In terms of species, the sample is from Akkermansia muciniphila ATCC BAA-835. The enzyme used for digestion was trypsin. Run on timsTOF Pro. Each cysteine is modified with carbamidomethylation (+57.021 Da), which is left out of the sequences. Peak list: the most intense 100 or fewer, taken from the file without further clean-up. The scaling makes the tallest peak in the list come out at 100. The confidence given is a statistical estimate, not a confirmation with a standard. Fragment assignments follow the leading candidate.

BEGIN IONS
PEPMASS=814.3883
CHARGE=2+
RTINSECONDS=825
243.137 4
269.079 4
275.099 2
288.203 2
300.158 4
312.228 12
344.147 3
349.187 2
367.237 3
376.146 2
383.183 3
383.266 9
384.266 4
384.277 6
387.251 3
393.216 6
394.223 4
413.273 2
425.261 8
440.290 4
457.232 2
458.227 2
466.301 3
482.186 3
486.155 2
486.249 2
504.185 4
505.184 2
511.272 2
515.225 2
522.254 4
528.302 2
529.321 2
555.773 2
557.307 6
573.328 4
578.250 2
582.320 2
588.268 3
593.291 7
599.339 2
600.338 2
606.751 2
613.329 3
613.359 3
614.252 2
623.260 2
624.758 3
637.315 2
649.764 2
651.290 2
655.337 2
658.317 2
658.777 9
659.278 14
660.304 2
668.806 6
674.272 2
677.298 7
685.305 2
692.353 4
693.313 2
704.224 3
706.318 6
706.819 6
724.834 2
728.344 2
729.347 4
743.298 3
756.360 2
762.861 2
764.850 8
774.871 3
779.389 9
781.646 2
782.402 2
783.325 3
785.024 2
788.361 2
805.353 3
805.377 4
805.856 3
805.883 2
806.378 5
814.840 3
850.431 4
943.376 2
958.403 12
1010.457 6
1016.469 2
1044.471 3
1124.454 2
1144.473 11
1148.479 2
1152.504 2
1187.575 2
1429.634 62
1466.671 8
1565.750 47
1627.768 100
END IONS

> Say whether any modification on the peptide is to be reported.
Negative.

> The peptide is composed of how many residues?
Number of residues: 15.

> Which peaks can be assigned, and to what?
- y2 +IR, 288.20
- y3 +H, 425.26
- y5 +GM, 613.33
- y6 +D, 728.34
- y8 +DD, 958.40
- y9++ +A, 515.23
- y10 +D, 1144.47
- y11++ +T, 623.26
- y12++ +A, 658.78
- y13 +I, 1429.63
- y14++ +V, 764.85
- b3 +VVI, 312.23
- b4 +A, 383.27
- b6 +TD, 599.34
- y11-H2O++, 614.25
- y12-H2O++, 649.76
- y13-H2O++, 706.32
- b5-H2O, 466.30
- prec-H2O++, 805.38
- prec, 1627.77
- b4 iso1, 384.27
- y12++ iso1, 659.28
- y13-H2O++ iso1, 706.82
- prec-H2O++ iso1, 805.88

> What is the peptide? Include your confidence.
VVIATDADDDGMHIR
Reliability: confident

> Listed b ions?
b3, b4 and b6.

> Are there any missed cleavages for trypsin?
The peptide contains none.

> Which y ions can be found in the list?
y2, y3, y5, y6, y8, y9, y10, y11, y12, y13 and y14.

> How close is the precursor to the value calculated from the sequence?
The deviation from the calculated m/z of 814.3909 is -3.1 ppm.